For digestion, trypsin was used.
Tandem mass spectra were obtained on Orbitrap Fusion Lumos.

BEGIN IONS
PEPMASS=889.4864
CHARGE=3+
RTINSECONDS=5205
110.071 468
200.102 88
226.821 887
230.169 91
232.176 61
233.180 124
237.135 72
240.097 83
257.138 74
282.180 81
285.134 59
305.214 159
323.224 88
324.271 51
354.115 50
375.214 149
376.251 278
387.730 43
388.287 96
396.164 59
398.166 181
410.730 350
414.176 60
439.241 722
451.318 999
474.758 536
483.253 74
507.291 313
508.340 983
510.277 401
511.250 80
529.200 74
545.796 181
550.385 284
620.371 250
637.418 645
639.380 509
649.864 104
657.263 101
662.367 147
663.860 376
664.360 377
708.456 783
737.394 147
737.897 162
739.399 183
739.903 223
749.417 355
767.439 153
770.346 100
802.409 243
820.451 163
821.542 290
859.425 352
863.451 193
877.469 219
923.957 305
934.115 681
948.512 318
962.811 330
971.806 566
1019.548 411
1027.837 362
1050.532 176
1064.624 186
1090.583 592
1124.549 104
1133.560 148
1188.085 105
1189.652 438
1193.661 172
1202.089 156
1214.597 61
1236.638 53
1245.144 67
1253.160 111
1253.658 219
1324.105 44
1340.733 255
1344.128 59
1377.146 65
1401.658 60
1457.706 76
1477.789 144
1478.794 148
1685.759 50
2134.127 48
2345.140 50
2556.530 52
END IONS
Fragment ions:
451.318  y1 +K[TMTpro]
550.385  y2 +V
637.418  y3 +S
708.456  y4 +A
821.542  y5 +L
1064.624  y7 +DQ
1193.661  y8 +E
1340.733  y9 +F
1477.789  y10 +H
739.399  y10^2
376.251  b1 +[TMTpro]-A
507.291  b2 +M
620.371  b3 +I
749.417  b4 +E
820.451  b5 +A
877.469  b6 +G
948.512  b7 +A
1019.548  b8 +A
1090.583  b9 +A
1189.652  b10 +V
663.860  b11^2 +H
737.394  b12^2 +F
859.425  b14^2 +ED
200.102  int(AGA)
237.135  int(VH)
257.138  int(HF-CO)
285.134  int(HF)
396.164  int(HFE-H2O)
414.176  int(HFE)
529.200  int(HFED)
110.071  imm H
305.214  tag ion
664.360  b11^2 iso1
737.897  b12^2 iso1
739.903  y10^2 iso1
1478.794  y10 iso1
Ranked matches:
- [TMTpro]-AMIEAGAAAVHFEDQLASVK[TMTpro] 0.99
Chemical formula: C106[13C]14H194N26[15N]4O35S | Error: -0.8 ppm | Measured neutral mass: 2665.437 Da | Order not fixed by the main ion series: none